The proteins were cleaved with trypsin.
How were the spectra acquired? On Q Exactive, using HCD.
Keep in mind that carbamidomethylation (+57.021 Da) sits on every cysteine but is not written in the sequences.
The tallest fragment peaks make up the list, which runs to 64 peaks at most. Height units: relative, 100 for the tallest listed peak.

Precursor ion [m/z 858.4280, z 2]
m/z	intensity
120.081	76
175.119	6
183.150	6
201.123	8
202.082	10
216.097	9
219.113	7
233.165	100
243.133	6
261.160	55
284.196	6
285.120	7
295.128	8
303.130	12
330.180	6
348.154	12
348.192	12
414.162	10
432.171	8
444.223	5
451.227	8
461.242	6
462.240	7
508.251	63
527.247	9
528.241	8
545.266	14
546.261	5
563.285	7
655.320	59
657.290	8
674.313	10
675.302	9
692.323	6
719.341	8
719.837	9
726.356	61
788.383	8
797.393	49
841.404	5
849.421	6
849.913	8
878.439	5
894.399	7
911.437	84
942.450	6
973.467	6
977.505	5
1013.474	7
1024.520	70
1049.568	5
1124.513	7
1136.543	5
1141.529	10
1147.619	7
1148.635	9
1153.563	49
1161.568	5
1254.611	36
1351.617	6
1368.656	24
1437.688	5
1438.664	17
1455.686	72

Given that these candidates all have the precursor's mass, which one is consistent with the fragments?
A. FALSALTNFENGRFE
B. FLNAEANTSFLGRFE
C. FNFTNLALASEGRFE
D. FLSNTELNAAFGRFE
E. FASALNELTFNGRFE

D, that is, FLSNTELNAAFGRFE. Matched b and y ion counts: 4 for A, 5 for B, 3 for C, 17 for D and 4 for E.

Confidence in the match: high
What each peak is: 120.081 immonium F, 201.123 LS internal, 202.082 SN internal, 216.097 NT internal, 219.113 AF internal, 233.165 a2, 243.133 EL internal, 261.160 b2, 285.120 SNT-H2O internal, 295.128 y2, 303.130 SNT internal, 330.180 b3-H2O, 348.192 b3, 432.171 SNTE internal, 444.223 b4-H2O, 451.227 y3, 462.240 b4, 508.251 y4, 563.285 b5, 655.320 y5, 674.313 b6-H2O, 675.302 b6-NH3, 692.323 b6, 719.341 y13-H2O++, 719.837 y13-NH3++, 726.356 y6, 788.383 b7-NH3, 797.393 y7, 849.421 precursor-H2O++, 849.913 precursor-NH3++, 911.437 y8, 973.467 b9-NH3, 1024.520 y9, 1136.543 y10-NH3, 1153.563 y10, 1254.611 y11, 1351.617 y12-NH3, 1368.656 y12, 1437.688 y13-H2O, 1438.664 y13-NH3, 1455.686 y13